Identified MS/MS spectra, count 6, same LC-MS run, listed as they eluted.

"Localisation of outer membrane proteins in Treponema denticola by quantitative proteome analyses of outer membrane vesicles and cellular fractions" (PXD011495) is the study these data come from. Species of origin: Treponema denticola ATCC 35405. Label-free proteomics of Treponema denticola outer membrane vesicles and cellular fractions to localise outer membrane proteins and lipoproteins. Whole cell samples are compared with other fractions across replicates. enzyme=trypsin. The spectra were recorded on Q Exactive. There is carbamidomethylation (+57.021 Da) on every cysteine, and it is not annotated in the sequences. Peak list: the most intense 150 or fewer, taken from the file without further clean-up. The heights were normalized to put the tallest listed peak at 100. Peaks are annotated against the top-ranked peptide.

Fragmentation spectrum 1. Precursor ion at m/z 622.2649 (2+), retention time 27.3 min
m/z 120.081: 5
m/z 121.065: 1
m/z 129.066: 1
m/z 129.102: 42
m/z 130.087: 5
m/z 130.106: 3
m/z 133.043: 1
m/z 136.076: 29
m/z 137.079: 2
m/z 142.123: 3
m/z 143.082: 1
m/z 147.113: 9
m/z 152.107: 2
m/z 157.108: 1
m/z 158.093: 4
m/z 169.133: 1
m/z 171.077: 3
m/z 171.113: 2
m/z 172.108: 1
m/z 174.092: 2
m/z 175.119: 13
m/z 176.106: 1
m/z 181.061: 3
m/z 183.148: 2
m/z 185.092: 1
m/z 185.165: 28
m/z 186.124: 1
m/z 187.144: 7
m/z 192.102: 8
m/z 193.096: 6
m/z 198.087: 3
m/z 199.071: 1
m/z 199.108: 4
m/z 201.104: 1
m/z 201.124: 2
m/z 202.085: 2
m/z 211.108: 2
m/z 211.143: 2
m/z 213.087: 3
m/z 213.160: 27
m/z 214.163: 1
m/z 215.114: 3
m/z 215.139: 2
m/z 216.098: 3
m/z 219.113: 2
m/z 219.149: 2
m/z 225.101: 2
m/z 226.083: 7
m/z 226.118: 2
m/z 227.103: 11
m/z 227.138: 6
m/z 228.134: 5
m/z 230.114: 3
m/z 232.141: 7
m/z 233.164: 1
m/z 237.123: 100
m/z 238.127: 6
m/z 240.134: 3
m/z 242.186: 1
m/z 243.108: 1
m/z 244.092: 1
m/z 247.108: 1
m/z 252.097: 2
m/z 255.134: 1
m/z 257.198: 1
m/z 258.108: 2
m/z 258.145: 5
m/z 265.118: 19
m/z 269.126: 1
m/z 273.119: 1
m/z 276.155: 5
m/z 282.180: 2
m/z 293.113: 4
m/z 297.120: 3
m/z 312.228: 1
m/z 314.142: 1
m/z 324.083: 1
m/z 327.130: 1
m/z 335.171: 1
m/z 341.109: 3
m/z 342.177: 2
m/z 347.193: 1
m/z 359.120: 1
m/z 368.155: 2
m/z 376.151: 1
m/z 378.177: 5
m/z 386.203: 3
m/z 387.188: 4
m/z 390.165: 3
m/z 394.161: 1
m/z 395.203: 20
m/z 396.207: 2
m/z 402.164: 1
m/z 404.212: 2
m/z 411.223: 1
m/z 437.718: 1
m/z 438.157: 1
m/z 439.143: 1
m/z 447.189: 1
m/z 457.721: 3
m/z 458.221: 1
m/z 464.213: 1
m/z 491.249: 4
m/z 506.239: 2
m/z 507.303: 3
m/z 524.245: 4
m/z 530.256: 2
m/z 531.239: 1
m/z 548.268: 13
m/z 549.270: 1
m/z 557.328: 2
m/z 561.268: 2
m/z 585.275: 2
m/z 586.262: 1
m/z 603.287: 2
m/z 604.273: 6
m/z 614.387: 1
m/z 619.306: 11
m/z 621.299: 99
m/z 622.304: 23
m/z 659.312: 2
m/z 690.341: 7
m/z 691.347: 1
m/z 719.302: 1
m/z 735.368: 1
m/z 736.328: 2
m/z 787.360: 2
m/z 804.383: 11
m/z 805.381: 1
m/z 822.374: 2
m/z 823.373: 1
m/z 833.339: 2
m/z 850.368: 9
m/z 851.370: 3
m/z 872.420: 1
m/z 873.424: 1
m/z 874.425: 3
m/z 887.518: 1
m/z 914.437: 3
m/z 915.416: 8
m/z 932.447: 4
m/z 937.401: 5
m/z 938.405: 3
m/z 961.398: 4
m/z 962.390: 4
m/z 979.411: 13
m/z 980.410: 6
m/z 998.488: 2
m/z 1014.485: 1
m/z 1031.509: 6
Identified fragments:
175.12 → y1 +R
232.14 → y2 +G
395.20 → y3 +Y
524.25 → y4 +E
736.33 → y6 +DP
850.37 → y7 +N
979.41 → y8 +E
265.12 → b2 +TY
394.16 → b3 +E
157.11 → y1-H2O
158.09 → y1-NH3
215.11 → y2-NH3
378.18 → y3-NH3
506.24 → y4-H2O
603.29 → y5-H2O
604.27 → y5-NH3
719.30 → y6-NH3
833.34 → y7-NH3
961.40 → y8-H2O
247.11 → b2-H2O
376.15 → b3-H2O
237.12 → a2
327.13 → internal NDP
341.11 → internal END-H2O
359.12 → internal END
390.17 → internal PEY
447.19 → internal PEYG
136.08 → imm Y
137.08 → imm Y M+1
238.13 → a2 M+1
396.21 → y3 M+1
851.37 → y7 M+1
980.41 → y8 M+1
Candidate sequences:
#1 TYENDPEYGR [99%]
Modifications: none | Formula: C53H74N14O21 | Mass error: -0.0 ppm | Intensity explained: 34% | Order taken from the database: T1-Y2, D5-P6

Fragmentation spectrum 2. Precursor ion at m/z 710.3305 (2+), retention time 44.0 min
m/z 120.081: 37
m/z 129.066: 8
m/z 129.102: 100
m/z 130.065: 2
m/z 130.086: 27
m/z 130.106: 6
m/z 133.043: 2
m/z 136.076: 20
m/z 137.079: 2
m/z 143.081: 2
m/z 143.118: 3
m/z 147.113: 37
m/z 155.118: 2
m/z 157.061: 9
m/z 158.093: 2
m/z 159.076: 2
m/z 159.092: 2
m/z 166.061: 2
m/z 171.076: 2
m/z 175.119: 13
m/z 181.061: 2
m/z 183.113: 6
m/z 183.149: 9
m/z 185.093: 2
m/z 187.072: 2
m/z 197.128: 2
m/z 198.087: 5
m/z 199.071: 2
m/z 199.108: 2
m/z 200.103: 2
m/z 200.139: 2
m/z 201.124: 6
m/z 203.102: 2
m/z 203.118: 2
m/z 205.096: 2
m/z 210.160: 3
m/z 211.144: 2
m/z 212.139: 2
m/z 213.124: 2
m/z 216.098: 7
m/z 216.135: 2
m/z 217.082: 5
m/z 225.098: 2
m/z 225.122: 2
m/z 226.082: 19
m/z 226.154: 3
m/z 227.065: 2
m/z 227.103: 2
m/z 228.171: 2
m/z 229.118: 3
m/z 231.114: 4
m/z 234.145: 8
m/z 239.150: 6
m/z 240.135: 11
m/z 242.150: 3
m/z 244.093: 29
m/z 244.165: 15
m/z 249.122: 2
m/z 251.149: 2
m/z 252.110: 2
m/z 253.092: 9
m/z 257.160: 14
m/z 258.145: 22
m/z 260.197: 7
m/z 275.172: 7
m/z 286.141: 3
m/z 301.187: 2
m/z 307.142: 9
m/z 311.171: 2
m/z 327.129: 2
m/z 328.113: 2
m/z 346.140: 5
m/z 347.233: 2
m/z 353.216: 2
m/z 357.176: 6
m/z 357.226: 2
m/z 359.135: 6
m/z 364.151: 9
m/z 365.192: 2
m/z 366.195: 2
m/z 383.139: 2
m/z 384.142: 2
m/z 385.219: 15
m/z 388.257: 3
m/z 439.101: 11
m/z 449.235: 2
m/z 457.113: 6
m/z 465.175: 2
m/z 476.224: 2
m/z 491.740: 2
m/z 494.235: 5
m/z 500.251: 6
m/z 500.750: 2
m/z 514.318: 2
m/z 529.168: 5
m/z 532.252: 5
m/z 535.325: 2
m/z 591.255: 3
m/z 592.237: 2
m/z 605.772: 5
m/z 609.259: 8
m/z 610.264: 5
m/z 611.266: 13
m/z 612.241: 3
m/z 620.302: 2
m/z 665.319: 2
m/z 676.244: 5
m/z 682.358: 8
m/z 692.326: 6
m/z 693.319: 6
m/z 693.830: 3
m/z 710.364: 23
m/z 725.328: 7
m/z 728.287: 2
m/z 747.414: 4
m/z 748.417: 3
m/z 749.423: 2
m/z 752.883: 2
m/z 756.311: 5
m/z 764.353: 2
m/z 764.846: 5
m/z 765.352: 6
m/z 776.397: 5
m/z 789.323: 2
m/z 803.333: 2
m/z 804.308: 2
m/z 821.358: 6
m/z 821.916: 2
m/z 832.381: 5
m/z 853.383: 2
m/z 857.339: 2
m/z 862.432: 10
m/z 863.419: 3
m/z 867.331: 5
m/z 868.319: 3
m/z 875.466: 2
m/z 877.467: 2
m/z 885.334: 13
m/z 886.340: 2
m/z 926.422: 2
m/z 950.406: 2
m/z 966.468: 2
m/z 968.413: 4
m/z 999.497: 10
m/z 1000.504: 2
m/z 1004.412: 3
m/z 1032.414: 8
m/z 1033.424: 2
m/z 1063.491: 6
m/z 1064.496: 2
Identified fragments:
147.11 → y1 +K
275.17 → y2 +Q
388.26 → y3 +L
535.33 → y4 +F
926.42 → y7 +DM(ox)E
1063.49 → y8 +H
532.25 → y8^2+
244.09 → b2 +(ac)-SN
357.18 → b3 +I
494.24 → b4 +H
609.26 → b5 +D
756.31 → b6 +M(ox)
885.33 → b7 +E
1032.41 → b8 +F
129.10 → y1-H2O
130.09 → y1-NH3
257.16 → y2-H2O
258.15 → y2-NH3
862.43 → y7-CH4SO
999.50 → y8-CH4SO
500.25 → y8-CH4SO^2+
226.08 → b2-H2O
227.07 → b2-NH3
476.22 → b4-H2O
591.26 → b5-H2O
592.24 → b5-NH3
867.33 → b7-H2O
868.32 → b7-NH3
968.41 → b8-CH4SO
216.10 → a2
1004.41 → a8
365.19 → internal NIH
529.17 → internal HDM(ox)E
120.08 → imm F
130.11 → y1-H2O M+1
500.75 → y8-CH4SO^2+ M+1
610.26 → b5 M+1
886.34 → b7 M+1
1000.50 → y8-CH4SO M+1
1033.42 → b8 M+1
1064.50 → y8 M+1
Candidate sequences:
#1 (ac)-SNIHDM(ox)EFLQK [99%]
Modifications: acetylation on the N-terminus and oxidation on M6 | Formula: C61H94N16O21S | Mass error: -2.5 ppm | Intensity explained: 49% | Order taken from the database: S1-N2

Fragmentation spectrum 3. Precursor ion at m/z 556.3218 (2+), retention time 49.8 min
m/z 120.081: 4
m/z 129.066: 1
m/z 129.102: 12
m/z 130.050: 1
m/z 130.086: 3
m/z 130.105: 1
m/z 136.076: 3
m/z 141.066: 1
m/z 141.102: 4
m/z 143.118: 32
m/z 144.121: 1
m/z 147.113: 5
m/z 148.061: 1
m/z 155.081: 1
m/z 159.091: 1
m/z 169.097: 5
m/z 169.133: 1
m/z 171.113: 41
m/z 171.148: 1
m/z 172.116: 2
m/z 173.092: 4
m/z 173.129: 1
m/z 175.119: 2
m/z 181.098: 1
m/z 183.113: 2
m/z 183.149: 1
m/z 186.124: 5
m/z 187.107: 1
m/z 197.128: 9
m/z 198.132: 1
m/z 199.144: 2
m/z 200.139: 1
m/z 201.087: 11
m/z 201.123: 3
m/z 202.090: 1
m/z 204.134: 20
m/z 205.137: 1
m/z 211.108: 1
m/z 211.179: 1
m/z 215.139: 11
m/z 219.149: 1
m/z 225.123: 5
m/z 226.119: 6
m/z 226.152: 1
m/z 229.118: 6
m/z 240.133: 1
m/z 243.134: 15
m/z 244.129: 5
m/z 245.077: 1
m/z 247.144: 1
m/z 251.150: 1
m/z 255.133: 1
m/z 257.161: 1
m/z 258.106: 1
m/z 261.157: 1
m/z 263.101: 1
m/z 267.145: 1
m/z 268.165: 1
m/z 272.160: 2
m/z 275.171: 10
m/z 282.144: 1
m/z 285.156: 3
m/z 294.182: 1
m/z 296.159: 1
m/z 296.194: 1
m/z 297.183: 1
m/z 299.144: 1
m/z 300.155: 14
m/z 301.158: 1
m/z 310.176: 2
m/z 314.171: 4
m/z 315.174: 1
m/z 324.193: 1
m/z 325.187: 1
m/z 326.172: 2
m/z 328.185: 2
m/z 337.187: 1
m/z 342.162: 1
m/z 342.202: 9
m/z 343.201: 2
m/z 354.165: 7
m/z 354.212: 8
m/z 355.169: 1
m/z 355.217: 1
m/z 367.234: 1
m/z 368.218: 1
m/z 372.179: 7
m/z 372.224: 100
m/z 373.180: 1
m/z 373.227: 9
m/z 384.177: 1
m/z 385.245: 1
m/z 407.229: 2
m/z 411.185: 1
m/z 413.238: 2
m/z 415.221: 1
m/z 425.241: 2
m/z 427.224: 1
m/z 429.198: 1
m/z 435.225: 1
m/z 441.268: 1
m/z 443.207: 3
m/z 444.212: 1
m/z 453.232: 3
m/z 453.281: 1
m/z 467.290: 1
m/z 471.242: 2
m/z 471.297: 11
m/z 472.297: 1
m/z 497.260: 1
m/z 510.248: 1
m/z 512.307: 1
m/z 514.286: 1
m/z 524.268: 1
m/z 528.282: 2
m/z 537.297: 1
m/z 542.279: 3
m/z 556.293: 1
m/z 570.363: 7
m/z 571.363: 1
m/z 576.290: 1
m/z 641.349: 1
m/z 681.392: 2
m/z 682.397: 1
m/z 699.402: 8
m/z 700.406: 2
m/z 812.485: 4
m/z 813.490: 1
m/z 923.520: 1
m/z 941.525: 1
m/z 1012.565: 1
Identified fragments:
147.11 → y1 +K
204.13 → y2 +G
275.17 → y3 +A
372.22 → y4 +P
471.30 → y5 +V
570.36 → y6 +V
699.40 → y7 +E
812.49 → y8 +L
941.53 → y9 +E
1012.57 → y10 +A
171.11 → b2 +VA
300.16 → b3 +E
413.24 → b4 +L
542.28 → b5 +E
641.35 → b6 +V
129.10 → y1-H2O
130.09 → y1-NH3
186.12 → y2-H2O
187.11 → y2-NH3
257.16 → y3-H2O
354.21 → y4-H2O
681.39 → y7-H2O
923.52 → y9-H2O
282.14 → b3-H2O
524.27 → b5-H2O
143.12 → a2
272.16 → a3
385.25 → a4
514.29 → a5
129.07 → internal AG
141.10 → internal PA-CO
169.10 → internal PA
169.13 → internal VP-CO
171.15 → internal VV-CO
173.09 → internal AE-CO
197.13 → internal VP
199.14 → internal VV
201.09 → internal AE
201.12 → internal EV-CO
211.11 → internal EV-H2O
215.14 → internal EL-CO
225.12 → internal EL-H2O
226.12 → internal PAG
229.12 → internal EV
243.13 → internal EL
268.17 → internal VPA
296.16 → internal AEL-H2O
310.18 → internal EVV-H2O
314.17 → internal AEL
324.19 → internal LEV-H2O
325.19 → internal VPAG
328.19 → internal EVV
342.20 → internal LEV
354.17 → internal ELE-H2O
367.23 → internal VVPA
372.18 → internal ELE
425.24 → internal EVVP
441.27 → internal LEVV
471.24 → internal ELEV
130.11 → y1-H2O M+1
144.12 → a2 M+1
172.12 → b2 M+1
198.13 → internal VP M+1
202.09 → internal AE M+1
205.14 → y2 M+1
301.16 → b3 M+1
315.17 → internal AEL M+1
355.17 → internal ELE-H2O M+1
355.22 → y4-H2O M+1
373.18 → internal ELE M+1
373.23 → y4 M+1
472.30 → y5 M+1
571.36 → y6 M+1
682.40 → y7-H2O M+1
700.41 → y7 M+1
813.49 → y8 M+1
Candidate sequences:
#1 VAELEVVPAGK [99%]
Modifications: none | Formula: C50H86N12O16 | Mass error: +0.5 ppm | Intensity explained: 90% | Order taken from the database: none

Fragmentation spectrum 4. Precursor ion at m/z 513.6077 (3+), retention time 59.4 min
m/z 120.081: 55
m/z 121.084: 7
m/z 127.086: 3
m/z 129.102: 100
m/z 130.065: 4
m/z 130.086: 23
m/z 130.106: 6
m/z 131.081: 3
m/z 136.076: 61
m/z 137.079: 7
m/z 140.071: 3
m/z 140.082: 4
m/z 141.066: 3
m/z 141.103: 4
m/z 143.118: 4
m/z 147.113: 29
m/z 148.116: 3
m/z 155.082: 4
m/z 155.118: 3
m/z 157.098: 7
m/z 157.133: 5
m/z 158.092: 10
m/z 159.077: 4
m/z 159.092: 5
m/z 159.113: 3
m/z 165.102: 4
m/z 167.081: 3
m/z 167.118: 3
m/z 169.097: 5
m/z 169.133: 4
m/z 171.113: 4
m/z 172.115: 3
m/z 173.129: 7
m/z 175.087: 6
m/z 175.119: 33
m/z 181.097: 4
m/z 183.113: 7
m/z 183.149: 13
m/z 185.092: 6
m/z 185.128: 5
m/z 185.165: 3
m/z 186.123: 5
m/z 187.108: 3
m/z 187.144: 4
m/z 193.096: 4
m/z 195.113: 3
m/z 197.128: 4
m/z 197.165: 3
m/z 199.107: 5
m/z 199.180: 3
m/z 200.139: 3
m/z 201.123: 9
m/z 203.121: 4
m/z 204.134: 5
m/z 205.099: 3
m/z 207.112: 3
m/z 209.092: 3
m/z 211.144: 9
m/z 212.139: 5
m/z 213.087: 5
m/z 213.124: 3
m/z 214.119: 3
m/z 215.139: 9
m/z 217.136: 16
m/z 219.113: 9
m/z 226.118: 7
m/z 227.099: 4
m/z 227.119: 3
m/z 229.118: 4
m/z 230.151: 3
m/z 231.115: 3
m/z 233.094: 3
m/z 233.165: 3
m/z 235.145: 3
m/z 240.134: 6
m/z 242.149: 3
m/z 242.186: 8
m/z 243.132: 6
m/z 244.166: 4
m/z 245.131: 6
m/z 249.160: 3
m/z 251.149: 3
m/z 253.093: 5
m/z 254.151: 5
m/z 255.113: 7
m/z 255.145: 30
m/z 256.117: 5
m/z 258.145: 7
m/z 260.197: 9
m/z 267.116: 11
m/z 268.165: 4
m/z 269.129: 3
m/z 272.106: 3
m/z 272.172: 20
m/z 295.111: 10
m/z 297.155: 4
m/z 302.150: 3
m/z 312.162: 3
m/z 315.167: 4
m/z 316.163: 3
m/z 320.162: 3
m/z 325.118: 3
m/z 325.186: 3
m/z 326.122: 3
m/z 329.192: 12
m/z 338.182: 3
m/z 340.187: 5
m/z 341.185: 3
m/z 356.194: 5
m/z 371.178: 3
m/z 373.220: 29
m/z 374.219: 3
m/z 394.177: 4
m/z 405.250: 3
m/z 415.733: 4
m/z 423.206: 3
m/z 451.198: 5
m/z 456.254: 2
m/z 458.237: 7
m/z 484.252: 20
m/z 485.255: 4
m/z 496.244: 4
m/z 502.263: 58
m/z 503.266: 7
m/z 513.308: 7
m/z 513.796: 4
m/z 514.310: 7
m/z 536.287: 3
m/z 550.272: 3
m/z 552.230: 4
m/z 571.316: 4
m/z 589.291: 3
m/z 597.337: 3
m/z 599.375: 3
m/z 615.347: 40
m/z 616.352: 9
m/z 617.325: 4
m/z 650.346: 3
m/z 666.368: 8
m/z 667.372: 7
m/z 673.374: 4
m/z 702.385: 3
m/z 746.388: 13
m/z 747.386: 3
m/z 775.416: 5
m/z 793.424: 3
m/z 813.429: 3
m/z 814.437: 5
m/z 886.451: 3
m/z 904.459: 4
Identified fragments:
175.12 → y1 +R
272.17 → y2 +P
373.22 → y3 +T
502.26 → y4 +E
615.35 → y5 +I
746.39 → y6 +M
904.46 → y8 +GT
242.19 → b2 +LK
405.25 → b3 +Y
536.29 → b4 +M
793.42 → b7 +VGT
158.09 → y1-NH3
255.15 → y2-NH3
356.19 → y3-NH3
484.25 → y4-H2O
597.34 → y5-H2O
886.45 → y8-H2O
338.18 → b6-NH3^2+
775.42 → b7-H2O
240.13 → internal VGT-H2O
258.15 → internal VGT
394.18 → internal YMV
423.21 → internal KYM
451.20 → internal YMVG
136.08 → imm Y
137.08 → imm Y M+1
374.22 → y3 M+1
485.26 → y4-H2O M+1
503.27 → y4 M+1
616.35 → y5 M+1
747.39 → y6 M+1
Candidate sequences:
#1 LKYMVGTMIETPR [99%]
Modifications: none | Formula: C68H115N17O19S2 | Mass error: +1.0 ppm | Intensity explained: 36% | Order taken from the database: L1-K2, G6-T7

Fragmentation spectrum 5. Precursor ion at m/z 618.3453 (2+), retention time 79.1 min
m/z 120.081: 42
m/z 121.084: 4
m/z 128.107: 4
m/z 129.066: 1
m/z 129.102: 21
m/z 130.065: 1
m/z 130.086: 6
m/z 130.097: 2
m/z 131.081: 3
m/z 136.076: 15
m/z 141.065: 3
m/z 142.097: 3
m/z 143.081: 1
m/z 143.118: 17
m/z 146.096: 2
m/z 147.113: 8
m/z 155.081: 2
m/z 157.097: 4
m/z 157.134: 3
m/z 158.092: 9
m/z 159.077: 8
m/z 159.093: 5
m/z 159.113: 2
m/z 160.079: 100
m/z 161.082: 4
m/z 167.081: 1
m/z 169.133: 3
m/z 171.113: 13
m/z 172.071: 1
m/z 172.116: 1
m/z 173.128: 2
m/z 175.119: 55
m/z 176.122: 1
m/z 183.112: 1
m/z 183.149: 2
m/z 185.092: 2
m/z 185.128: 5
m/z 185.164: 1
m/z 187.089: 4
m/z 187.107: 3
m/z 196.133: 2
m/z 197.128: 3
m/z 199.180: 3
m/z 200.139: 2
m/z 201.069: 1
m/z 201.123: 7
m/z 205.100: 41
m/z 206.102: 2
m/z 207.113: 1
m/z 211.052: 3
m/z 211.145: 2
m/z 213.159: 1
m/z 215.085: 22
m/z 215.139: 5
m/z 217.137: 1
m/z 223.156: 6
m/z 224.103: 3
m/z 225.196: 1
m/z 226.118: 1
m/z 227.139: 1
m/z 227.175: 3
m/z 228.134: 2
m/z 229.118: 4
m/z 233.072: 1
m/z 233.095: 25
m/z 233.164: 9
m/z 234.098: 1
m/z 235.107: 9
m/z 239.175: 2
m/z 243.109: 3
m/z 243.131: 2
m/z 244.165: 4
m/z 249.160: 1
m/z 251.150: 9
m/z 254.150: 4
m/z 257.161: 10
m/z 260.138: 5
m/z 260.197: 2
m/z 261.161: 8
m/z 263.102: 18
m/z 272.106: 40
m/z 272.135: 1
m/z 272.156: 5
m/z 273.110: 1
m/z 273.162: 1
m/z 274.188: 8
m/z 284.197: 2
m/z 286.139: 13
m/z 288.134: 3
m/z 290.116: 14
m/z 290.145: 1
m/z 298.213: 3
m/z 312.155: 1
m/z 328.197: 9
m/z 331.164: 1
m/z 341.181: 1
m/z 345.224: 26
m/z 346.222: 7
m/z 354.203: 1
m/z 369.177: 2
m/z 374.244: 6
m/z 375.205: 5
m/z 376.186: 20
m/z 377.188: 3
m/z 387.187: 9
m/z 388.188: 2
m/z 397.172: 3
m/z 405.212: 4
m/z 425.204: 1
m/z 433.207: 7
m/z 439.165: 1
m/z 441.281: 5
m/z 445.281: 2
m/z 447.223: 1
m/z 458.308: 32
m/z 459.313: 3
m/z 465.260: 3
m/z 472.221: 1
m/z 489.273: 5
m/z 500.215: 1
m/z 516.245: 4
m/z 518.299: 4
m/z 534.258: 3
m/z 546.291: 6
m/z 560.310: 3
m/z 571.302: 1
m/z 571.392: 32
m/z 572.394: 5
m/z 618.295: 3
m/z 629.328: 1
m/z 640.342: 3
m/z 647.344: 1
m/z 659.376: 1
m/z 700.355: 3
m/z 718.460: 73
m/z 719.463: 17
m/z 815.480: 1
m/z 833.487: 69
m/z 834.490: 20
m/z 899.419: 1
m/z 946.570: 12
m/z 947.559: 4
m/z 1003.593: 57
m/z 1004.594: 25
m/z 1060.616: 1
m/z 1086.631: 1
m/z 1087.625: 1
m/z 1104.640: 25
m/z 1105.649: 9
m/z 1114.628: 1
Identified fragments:
175.12 → y1 +R
274.19 → y2 +V
345.22 → y3 +A
458.31 → y4 +I
571.39 → y5 +L
718.46 → y6 +F
833.49 → y7 +D
946.57 → y8 +L
1003.59 → y9 +G
1104.64 → y10 +T
233.10 → b2 +MT
290.12 → b3 +G
158.09 → y1-NH3
257.16 → y2-NH3
328.20 → y3-NH3
441.28 → y4-NH3
815.48 → y7-H2O
1086.63 → y10-H2O
215.09 → b2-H2O
272.11 → b3-H2O
500.22 → b5-H2O
205.10 → a2
131.08 → internal TG-CO
141.07 → internal TG-H2O
143.12 → internal GL-CO
157.13 → internal IA-CO
159.08 → internal TG
171.11 → internal GL
185.13 → internal IA
199.18 → internal LI-CO
201.12 → internal LD-CO
227.18 → internal LI
229.12 → internal LD
233.16 → internal FL-CO
235.11 → internal DF-CO
261.16 → internal FL
263.10 → internal DF
284.20 → internal IAV
286.14 → internal GLD
298.21 → internal LIA
374.24 → internal FLI
376.19 → internal LDF
387.19 → internal TGLD
433.21 → internal GLDF
445.28 → internal FLIA
489.27 → internal LDFL
120.08 → imm F
121.08 → imm F M+1
172.12 → internal GL M+1
176.12 → y1 M+1
206.10 → a2 M+1
234.10 → b2 M+1
273.11 → b3-H2O M+1
377.19 → internal LDF M+1
388.19 → internal TGLD M+1
459.31 → y4 M+1
572.39 → y5 M+1
719.46 → y6 M+1
834.49 → y7 M+1
1004.59 → y9 M+1
1105.65 → y10 M+1
Candidate sequences:
#1 MTGLDFLIAVR [99%]
Modifications: none | Formula: C56H94N14O15S | Mass error: +1.3 ppm | Intensity explained: 71% | Order taken from the database: none

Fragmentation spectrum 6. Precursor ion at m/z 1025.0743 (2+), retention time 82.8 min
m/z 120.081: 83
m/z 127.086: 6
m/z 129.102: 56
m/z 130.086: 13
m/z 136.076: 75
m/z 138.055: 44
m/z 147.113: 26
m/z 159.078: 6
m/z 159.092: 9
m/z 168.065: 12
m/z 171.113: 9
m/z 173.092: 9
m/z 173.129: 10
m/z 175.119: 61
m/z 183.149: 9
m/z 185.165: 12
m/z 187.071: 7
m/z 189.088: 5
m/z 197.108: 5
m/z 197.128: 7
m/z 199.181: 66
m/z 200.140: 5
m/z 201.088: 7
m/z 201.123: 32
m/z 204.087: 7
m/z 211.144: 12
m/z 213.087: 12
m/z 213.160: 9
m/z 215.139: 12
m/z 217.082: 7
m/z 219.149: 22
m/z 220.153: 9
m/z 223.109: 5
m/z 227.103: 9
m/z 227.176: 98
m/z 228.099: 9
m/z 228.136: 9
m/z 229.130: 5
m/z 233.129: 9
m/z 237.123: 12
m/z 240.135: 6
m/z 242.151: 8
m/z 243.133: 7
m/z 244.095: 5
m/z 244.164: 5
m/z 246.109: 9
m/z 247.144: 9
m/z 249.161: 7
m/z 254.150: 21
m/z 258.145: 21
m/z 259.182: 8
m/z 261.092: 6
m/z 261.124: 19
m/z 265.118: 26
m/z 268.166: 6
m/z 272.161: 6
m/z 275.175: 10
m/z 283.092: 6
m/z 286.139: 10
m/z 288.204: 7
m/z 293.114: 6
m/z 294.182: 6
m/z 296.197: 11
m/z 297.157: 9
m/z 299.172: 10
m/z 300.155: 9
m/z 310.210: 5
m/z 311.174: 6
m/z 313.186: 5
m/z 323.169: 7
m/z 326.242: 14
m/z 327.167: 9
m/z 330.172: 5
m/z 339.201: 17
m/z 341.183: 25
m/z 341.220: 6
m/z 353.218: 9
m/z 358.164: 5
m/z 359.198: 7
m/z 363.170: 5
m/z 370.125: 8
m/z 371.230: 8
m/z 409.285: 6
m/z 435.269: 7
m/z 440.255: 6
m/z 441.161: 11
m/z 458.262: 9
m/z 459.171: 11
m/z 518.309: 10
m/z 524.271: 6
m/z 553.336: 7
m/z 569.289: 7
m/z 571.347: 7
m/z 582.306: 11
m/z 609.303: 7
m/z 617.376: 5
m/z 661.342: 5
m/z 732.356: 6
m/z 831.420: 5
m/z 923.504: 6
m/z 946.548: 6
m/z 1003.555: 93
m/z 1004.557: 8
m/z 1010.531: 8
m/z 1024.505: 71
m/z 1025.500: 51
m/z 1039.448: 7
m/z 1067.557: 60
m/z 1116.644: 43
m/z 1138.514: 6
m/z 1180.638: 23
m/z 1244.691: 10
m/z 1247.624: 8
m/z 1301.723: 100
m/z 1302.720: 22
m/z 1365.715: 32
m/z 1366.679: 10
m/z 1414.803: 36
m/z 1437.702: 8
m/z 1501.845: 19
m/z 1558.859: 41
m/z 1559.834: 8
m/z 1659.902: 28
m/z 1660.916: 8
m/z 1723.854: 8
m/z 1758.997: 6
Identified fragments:
175.12 → y1 +R
288.20 → y2 +L
435.27 → y3 +F
582.31 → y4 +M(ox)
923.50 → y7 +ELV
1010.53 → y8 +S
1067.56 → y9 +G
1180.64 → y10 +I
1365.72 → y12 +GQ
227.18 → b2 +IL
326.24 → b3 +V
571.35 → b6 +TGS
518.31 → y4-CH4SO
617.38 → y5-CH4SO
1003.56 → y9-CH4SO
1116.64 → y10-CH4SO
1301.72 → y12-CH4SO
1414.80 → y13-CH4SO
1501.85 → y14-CH4SO
1558.86 → y15-CH4SO
1659.90 → y16-CH4SO
409.29 → b4-H2O
553.34 → b6-H2O
199.18 → a2
228.10 → internal TGS-H2O
240.14 → internal VTG-H2O
246.11 → internal TGS
258.15 → internal VTG
299.17 → internal LGQ
371.23 → internal LVTG
120.08 → imm F
1004.56 → y9-CH4SO M+1
1302.72 → y12-CH4SO M+1
1660.92 → y16-CH4SO M+1
Candidate sequences:
#1 ILVTGSLGQIGSELVM(ox)FLR [99%]
Modifications: oxidation on M16 | Formula: C92H157N23O27S | Mass error: +0.0 ppm | Intensity explained: 47% | Order taken from the database: T4-S6, G8-Q9, E13-V15